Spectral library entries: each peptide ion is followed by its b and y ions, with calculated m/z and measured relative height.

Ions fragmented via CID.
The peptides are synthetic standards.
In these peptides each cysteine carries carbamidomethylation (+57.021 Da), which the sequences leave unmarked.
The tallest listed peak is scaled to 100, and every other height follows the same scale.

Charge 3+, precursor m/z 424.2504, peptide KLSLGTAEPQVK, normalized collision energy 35
147.113, 3% (y1+); 236.150, 27% (y4++); 300.671, 5% (y5++); 336.190, 19% (y6++)
386.714, 8% (y7++); 400.729, 35% (b8++); 415.224, 8% (y8++); 442.302, 3% (b4+)
471.293, 100% (y4+); 499.324, 16% (b5+); 562.819, 19% (b11++); 600.372, 32% (b6+)
671.409, 5% (b7+)

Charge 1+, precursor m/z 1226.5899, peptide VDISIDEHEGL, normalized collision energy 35
455.225, 10% (y4+); 528.303, 1% (b5+); 584.267, 7% (y5+); 699.294, 13% (y6+)
772.372, 2% (b7+); 812.378, 7% (y7+); 899.411, 13% (y8+); 909.431, 42% (b8+)
1012.495, 57% (y9+); 1038.474, 100% (b9+); 1095.495, 32% (b10+); 1127.521, 2% (y10+)

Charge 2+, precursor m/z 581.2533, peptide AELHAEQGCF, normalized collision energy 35
166.086, 4% (y1+); 201.087, 5% (b2+); 314.171, 1% (b3+); 326.117, 13% (y2+)
383.138, 16% (y3+); 390.188, 2% (b7++); 418.698, 6% (b8++); 451.230, 11% (b4+)
481.213, 9% (y8++); 498.714, 100% (b9++); 511.197, 18% (y4+); 522.267, 6% (b5+)
640.240, 3% (y5+); 651.310, 26% (b6+); 711.277, 6% (y6+); 779.368, 44% (b7+)
836.390, 19% (b8+); 848.336, 4% (y7+); 961.420, 5% (y8+); 996.420, 30% (b9+)